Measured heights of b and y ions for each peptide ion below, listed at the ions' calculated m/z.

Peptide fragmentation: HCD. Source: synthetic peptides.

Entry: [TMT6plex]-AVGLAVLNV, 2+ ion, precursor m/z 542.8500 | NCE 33
BEGIN PEAKS
[118.086, 2%] y1
[232.129, 26%] y2
[301.207, 3%] b1
[345.213, 5%] y3
[400.276, 5%] b2
[457.297, 9%] b3
[570.381, 20%] b4
[641.418, 100%] b5
[740.487, 95%] b6
[853.571, 24%] b7
[967.614, 3%] b8
END PEAKS

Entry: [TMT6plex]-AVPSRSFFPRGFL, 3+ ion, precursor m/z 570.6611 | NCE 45
BEGIN PEAKS
[132.102, 9%] y1
[279.170, 4%] y2
[301.207, 69%] b1
[370.734, 10%] b5^2
[400.276, 100%] b2
[414.250, 5%] b6^2
[487.785, 18%] b7^2
[492.293, 3%] y4
[561.319, 23%] b8^2
[584.361, 11%] b4
[589.346, 30%] y5
[609.845, 4%] b9^2
[655.854, 4%] y11^2
[736.414, 11%] y6
[883.482, 12%] y7
[970.515, 14%] y8
END PEAKS

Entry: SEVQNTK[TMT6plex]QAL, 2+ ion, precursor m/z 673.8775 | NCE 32
BEGIN PEAKS
[132.102, 8%] y1
[217.082, 100%] b2
[316.150, 35%] b3
[331.198, 9%] y3
[444.209, 10%] b4
[508.782, 8%] b7^2
[516.306, 8%] y7^2
[558.252, 5%] b5
[688.456, 37%] y4
[789.503, 38%] y5
[903.546, 67%] y6
[1016.557, 15%] b7
[1031.605, 24%] y7
[1130.673, 9%] y8
END PEAKS

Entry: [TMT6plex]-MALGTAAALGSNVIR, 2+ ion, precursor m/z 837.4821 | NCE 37
BEGIN PEAKS
[175.119, 56%] y1
[288.203, 8%] y2
[361.211, 84%] b1
[387.271, 7%] y3
[432.248, 100%] b2
[501.314, 5%] y4
[545.332, 53%] b3
[588.346, 5%] y5
[602.353, 26%] b4
[645.368, 16%] y6
[703.401, 26%] b5
[758.452, 13%] y7
[774.438, 29%] b6
[829.489, 23%] y8
[845.475, 38%] b7
[900.526, 24%] y9
[916.512, 53%] b8
[971.563, 26%] y10
[1029.596, 18%] b9
[1072.611, 18%] y11
[1086.618, 8%] b10
[1129.632, 74%] y12
[1173.650, 4%] b11
[1242.716, 44%] y13
[1287.693, 10%] b12
[1313.754, 59%] y14
[1386.761, 6%] b13
END PEAKS

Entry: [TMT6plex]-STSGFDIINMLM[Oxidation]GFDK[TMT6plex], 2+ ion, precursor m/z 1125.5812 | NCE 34
BEGIN PEAKS
[317.202, 16%] b1
[376.276, 79%] y1
[418.250, 11%] b2
[491.303, 16%] y2
[505.282, 11%] b3
[562.303, 11%] b4
[638.371, 8%] y3
[695.393, 29%] y4
[709.372, 13%] b5
[824.399, 100%] b6
[842.428, 8%] y5
[937.483, 42%] b7
[955.512, 5%] y6
[1050.567, 32%] b8
[1086.552, 5%] y7
[1164.610, 26%] b9
[1200.595, 11%] y8
[1295.650, 24%] b10
[1313.679, 5%] y9
[1408.734, 16%] b11
[1426.764, 8%] y10
[1541.791, 3%] y11
[1874.887, 3%] b15
END PEAKS

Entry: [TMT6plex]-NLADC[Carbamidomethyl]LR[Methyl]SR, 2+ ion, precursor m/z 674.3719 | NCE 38
BEGIN PEAKS
[175.119, 20%] y1
[262.151, 14%] y2
[344.213, 47%] b1
[353.195, 10%] y5^2
[432.268, 2%] y3
[457.297, 24%] b2
[528.334, 18%] b3
[543.800, 7%] b7^2
[545.352, 9%] y4
[587.316, 20%] b8^2
[643.361, 100%] b4
[705.382, 36%] y5
[803.392, 20%] b5
[820.409, 6%] y6
[891.447, 5%] y7
[916.476, 10%] b6
END PEAKS

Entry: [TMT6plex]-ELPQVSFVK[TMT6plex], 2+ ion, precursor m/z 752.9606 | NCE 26
BEGIN PEAKS
[359.213, 60%] b1
[376.276, 33%] y1
[472.297, 100%] b2
[475.344, 13%] y2
[517.316, 7%] y7^2
[569.350, 3%] b3
[573.858, 7%] y8^2
[622.413, 10%] y3
[697.408, 11%] b4
[709.445, 27%] y4
[796.477, 12%] b5
[808.513, 8%] y5
[883.509, 5%] b6
[936.572, 3%] y6
[1030.577, 4%] b7
[1033.624, 49%] y7
[1129.646, 6%] b8
[1146.708, 8%] y8
END PEAKS

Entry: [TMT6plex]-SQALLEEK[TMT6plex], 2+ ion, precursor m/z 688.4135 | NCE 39
BEGIN PEAKS
[317.202, 87%] b1
[376.276, 100%] y1
[445.261, 66%] b2
[505.318, 56%] y2
[516.298, 88%] b3
[629.382, 94%] b4
[634.361, 46%] y3
[742.466, 46%] b5
[747.445, 36%] y4
[860.529, 19%] y5
[871.509, 27%] b6
[931.566, 14%] y6
[1000.551, 16%] b7
[1059.625, 5%] y7
END PEAKS

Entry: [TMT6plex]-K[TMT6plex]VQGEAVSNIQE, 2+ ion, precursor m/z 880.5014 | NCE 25
BEGIN PEAKS
[276.119, 11%] y2
[389.203, 6%] y3
[503.246, 2%] y4
[536.332, 3%] b6^2
[585.866, 12%] b7^2
[587.428, 3%] b1
[590.278, 8%] y5
[629.382, 7%] b8^2
[686.403, 49%] b9^2
[689.346, 3%] y6
[742.945, 100%] b10^2
[760.384, 5%] y7
[806.975, 95%] b11^2
[814.555, 3%] b3
[946.448, 2%] y9
[1000.619, 4%] b5
[1071.656, 5%] b6
[1170.725, 12%] b7
[1257.757, 4%] b8
[1371.800, 5%] b9
[1484.884, 6%] b10
END PEAKS

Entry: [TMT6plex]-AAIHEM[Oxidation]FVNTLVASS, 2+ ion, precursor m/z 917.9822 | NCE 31
BEGIN PEAKS
[193.082, 4%] y2
[301.207, 7%] b1
[372.244, 5%] b2
[485.328, 9%] b3
[523.271, 48%] b7^2
[572.805, 64%] b8^2
[622.387, 11%] b4
[629.826, 64%] b9^2
[680.350, 100%] b10^2
[691.362, 2%] y7
[736.892, 38%] b11^2
[751.430, 11%] b5
[786.426, 20%] b12^2
[821.945, 7%] b13^2
[865.461, 4%] b14^2
[898.465, 5%] b6
[1045.534, 5%] b7
[1144.602, 4%] b8
END PEAKS

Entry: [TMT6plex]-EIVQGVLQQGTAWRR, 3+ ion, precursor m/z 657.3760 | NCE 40
BEGIN PEAKS
[175.119, 43%] y1
[259.153, 1%] y3^2
[294.672, 2%] y4^2
[331.220, 12%] y2
[345.196, 2%] y5^2
[359.213, 33%] b1
[373.706, 2%] y6^2
[437.736, 3%] y7^2
[472.297, 48%] b2
[501.765, 5%] y8^2
[517.299, 2%] y3
[558.307, 6%] y9^2
[571.365, 51%] b3
[607.841, 2%] y10^2
[636.352, 5%] y11^2
[689.384, 2%] y5
[699.424, 30%] b4
[746.406, 8%] y6
[749.916, 8%] y13^2
[756.445, 100%] b5
[806.458, 9%] y14^2
[855.514, 44%] b6
[874.464, 6%] y7
[898.504, 7%] b14^2
[968.598, 10%] b7
[1002.523, 5%] y8
[1096.656, 4%] b8
[1115.607, 7%] y9
[1271.697, 3%] y11
[1399.755, 1%] y12
END PEAKS

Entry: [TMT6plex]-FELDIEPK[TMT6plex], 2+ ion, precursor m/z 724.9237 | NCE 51
BEGIN PEAKS
[376.276, 35%] y1
[377.239, 65%] b1
[473.328, 64%] y2
[506.281, 81%] b2
[602.371, 2%] y3
[619.365, 17%] b3
[715.455, 1%] y4
[734.392, 100%] b4
[847.476, 2%] b5
END PEAKS

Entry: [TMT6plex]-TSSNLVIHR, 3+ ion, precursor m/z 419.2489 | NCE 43
BEGIN PEAKS
[156.593, 8%] y2^2
[175.119, 94%] y1
[213.135, 2%] y3^2
[312.178, 36%] y2
[331.218, 32%] b1
[418.250, 49%] b2
[425.262, 77%] y3
[505.282, 58%] b3
[524.330, 38%] y4
[619.325, 100%] b4
[637.414, 4%] y5
[732.409, 8%] b5
END PEAKS

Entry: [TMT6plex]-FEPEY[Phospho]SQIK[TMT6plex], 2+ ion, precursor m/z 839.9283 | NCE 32
BEGIN PEAKS
[376.276, 48%] y1
[377.239, 33%] b1
[489.360, 13%] y2
[506.281, 100%] b2
[587.291, 8%] y7^2
[603.334, 2%] b3
[617.418, 6%] y3
[704.450, 9%] y4
[732.377, 13%] b4
[947.480, 9%] y5
[975.406, 5%] b5
[1062.438, 2%] b6
[1173.575, 54%] y7
[1190.497, 8%] b7
[1302.618, 5%] y8
[1303.581, 12%] b8
END PEAKS